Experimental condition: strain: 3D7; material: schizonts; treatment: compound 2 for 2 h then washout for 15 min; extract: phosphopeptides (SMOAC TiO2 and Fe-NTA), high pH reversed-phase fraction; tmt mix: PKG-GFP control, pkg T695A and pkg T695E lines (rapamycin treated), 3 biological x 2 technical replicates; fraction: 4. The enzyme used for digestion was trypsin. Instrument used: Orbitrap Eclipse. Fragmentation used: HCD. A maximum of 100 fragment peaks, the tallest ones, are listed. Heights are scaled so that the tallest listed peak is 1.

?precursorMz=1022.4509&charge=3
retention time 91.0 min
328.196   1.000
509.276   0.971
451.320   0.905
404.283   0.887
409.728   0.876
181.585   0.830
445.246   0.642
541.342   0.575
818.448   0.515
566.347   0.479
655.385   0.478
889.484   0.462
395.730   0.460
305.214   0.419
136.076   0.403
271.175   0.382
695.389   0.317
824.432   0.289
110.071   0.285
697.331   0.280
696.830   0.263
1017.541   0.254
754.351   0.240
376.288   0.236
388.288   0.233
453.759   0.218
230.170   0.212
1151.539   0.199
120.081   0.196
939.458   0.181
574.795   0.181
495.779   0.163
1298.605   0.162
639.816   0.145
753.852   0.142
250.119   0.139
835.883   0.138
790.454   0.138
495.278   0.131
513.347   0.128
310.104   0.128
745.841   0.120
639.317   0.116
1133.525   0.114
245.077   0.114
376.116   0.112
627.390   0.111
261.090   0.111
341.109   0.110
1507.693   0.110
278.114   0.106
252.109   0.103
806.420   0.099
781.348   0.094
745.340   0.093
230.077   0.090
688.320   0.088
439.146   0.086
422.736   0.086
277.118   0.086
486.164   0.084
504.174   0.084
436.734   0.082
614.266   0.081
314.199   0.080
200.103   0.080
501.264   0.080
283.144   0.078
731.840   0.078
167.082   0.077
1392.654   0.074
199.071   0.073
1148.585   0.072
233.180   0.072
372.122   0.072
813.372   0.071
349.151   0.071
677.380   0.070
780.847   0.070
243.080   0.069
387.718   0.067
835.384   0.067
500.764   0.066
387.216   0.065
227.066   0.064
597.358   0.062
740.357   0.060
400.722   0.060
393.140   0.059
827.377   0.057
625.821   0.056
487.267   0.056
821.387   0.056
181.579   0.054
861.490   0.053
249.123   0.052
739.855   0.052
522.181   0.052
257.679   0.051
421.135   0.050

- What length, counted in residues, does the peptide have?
  Length: 19 residues.

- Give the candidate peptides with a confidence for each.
  * [+304.2071]-VHNYAQMEDNYFET[+79.9663]DEEDK[+304.2071] (prob. 0.99)

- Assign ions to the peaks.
  immonium H: 110.071
immonium F: 120.081
immonium Y: 136.076
internal AQ: 200.103
internal ED-H2O: 227.066
internal DN: 230.077
internal ME-H2O: 243.080
internal ED: 245.077
internal FE-CO: 249.123
internal NY-CO: 250.119
internal HN: 252.109
internal ME: 261.090
b2²⁺: 271.175
internal FE: 277.118
internal NY: 278.114
intact tag: 305.214
b3²⁺: 328.196
internal NYA: 349.151
internal MED: 376.116
a1: 376.288
internal DNY: 393.140
b4-H2O²⁺: 400.722
b1: 404.283
b4²⁺: 409.728
b5-NH3²⁺: 436.734
b5²⁺: 445.246
y1: 451.320
b6-NH3²⁺: 500.764
b6-NH3²⁺ iso1: 501.264
internal QMED: 504.174
b6²⁺: 509.276
a2: 513.347
internal EDNY: 522.181
b2: 541.342
y2: 566.347
b7²⁺: 574.795
a3: 627.390
b8²⁺: 639.317
b8²⁺ iso1: 639.816
b3: 655.385
y3-H2O: 677.380
b9-NH3²⁺: 688.320
y3: 695.389
b9²⁺: 696.830
b9²⁺ iso1: 697.331
b10-NH3²⁺: 745.340
b10-NH3²⁺ iso1: 745.841
b10²⁺: 753.852
b10²⁺ iso1: 754.351
a4: 790.454
y4-H2O: 806.420
b4: 818.448
y4: 824.432
b11²⁺: 835.384
a5: 861.490
b5: 889.484
y5: 939.458
b6: 1017.541
b7: 1148.585
y7-H3PO4: 1151.539
y8-H3PO4: 1298.605
b9: 1392.654

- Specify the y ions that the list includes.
  y1, y2, y3, y4 and y5.